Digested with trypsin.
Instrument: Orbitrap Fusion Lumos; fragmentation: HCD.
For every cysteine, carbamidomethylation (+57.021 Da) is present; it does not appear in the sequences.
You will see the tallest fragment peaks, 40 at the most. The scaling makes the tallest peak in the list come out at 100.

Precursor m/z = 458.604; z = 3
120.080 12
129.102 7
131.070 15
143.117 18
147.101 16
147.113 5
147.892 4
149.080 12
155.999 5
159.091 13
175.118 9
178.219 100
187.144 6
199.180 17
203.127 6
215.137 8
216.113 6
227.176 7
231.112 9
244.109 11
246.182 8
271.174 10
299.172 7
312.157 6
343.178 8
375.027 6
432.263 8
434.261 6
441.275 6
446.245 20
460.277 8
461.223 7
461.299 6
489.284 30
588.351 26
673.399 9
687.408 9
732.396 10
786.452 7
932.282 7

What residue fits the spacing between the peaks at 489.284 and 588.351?
Gap: 99.067 | Match: valine (V) | Residue mass: 99.068

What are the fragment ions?
129.10 y1-H2O | 147.11 y1 | 159.09 imm. W | 199.18 a2 | 227.18 b2 | 246.18 y2 | 343.18 int. VGW | 432.26 y3 | 434.26 b7-H2O++ | 489.28 y4 | 588.35 y5 | 687.41 precursor++ | 786.45 b6

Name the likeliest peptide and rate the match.
ILK[+114.0429]SMVVGWVK
Certainty: very high, 99%

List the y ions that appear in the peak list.
y1, y2, y3, y4 and y5.

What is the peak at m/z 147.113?
At m/z 147.113: y1, corresponding to the last residue (K), charge 1+.